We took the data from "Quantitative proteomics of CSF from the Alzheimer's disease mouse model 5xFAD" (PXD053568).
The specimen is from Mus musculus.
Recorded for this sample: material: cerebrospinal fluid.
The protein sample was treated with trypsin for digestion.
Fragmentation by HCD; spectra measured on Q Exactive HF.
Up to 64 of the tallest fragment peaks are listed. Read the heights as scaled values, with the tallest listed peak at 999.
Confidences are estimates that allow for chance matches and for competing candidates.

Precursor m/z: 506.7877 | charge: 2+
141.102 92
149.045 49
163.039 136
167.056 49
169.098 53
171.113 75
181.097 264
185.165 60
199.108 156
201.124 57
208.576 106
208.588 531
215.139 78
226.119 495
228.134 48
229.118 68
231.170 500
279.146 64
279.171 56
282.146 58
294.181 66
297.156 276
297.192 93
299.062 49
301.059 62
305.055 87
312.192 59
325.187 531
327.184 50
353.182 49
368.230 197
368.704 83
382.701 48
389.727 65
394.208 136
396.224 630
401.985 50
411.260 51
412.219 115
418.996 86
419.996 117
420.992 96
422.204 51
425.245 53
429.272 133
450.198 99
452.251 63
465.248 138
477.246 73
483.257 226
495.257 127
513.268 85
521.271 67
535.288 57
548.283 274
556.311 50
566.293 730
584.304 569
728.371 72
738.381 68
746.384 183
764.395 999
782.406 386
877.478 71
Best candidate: APQVSTPTLV (98%)
Mods: none
Monoisotopic mass: 1011.5601 Da
Share of listed intensity explained: 68%
Bond coverage: 6 of 9
From protein: Albumin (Alb, P07724)
Species: Mus musculus
Measured neutral mass: 1011.561 Da
Order not shown by the fragments: A1-P2, P7-T8, L9-V10
Fragment annotation:
  141.102 a2
  169.098 b2
  171.113 TP-CO internal
  181.097 TP-H2O internal
  199.108 TP internal
  215.139 TL internal
  226.119 PQ internal
  228.134 QV internal
  231.170 y2
  279.146 b3-H2O
  294.181 PTL-H2O internal
  297.156 b3
  312.192 PTL internal
  325.187 PQV internal
  368.230 a4
  396.224 b4
  411.260 y4-H2O
  412.219 PQVS internal
  429.272 y4
  465.248 b5-H2O
  483.257 b5
  513.268 PQVST internal
  556.311 a6
  566.293 b6-H2O
  584.304 b6
  764.395 b8-H2O
  782.406 b8
  877.478 b9-H2O